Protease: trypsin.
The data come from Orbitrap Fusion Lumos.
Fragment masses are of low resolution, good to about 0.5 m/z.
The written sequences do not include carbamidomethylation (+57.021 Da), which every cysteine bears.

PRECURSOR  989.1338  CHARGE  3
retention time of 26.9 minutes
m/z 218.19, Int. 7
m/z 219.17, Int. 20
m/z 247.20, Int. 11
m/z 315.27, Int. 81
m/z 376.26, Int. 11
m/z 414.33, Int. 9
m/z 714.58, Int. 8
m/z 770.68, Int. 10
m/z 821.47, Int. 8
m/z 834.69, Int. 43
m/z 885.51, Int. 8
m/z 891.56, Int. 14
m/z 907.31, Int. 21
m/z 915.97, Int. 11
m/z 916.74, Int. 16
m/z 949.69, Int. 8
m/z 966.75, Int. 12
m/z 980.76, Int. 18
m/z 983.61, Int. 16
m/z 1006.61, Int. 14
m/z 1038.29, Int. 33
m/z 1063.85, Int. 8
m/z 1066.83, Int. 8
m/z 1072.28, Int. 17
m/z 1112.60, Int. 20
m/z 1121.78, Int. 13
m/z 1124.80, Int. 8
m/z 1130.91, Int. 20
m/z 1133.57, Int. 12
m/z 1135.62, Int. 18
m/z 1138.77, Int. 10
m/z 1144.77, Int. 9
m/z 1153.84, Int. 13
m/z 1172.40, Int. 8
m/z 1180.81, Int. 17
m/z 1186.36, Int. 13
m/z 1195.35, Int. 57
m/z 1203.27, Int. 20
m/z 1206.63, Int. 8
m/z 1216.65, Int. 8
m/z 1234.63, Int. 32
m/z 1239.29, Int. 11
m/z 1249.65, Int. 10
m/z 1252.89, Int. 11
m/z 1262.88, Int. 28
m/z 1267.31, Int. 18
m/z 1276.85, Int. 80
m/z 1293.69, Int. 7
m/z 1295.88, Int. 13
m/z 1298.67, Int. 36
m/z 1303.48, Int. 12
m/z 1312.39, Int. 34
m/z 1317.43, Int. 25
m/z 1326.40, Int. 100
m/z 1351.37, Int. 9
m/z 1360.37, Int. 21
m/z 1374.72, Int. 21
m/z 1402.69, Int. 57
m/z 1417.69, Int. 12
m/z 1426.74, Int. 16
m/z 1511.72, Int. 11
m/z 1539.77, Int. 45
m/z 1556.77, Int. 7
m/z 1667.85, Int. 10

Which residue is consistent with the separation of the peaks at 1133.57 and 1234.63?
Taking the difference yields 101.06, in agreement with threonine (T), residue mass 101.05.

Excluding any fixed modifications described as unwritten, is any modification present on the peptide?
No reportable modification.

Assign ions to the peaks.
{"218.19": "y2", "219.17": "a2", "247.20": "b2", "315.27": "y3", "376.26": "b3", "414.33": "y4", "770.68": "b13²⁺", "834.69": "b14²⁺", "891.56": "y8", "915.97": "b15²⁺", "980.76": "b16²⁺", "1006.61": "y9", "1038.29": "b17²⁺", "1066.83": "b18²⁺", "1121.78": "b19-H2O²⁺", "1130.91": "b19²⁺", "1133.57": "b9", "1135.62": "y10", "1195.35": "b20²⁺", "1206.63": "a10", "1216.65": "b10-H2O", "1234.63": "b10", "1239.29": "y21²⁺", "1276.85": "b21²⁺", "1295.88": "y22²⁺", "1298.67": "y11", "1326.40": "b22²⁺", "1351.37": "y23-H2O²⁺", "1360.37": "y23²⁺", "1374.72": "b23²⁺", "1402.69": "b12", "1426.74": "y12", "1539.77": "b13", "1667.85": "b14"}

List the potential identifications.
#1 FVEIDDERETPAHKYEDGQEYVPAK | confident

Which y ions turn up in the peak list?
y2, y3, y4, y8, y9, y10, y11, y12, y21, y22 and y23.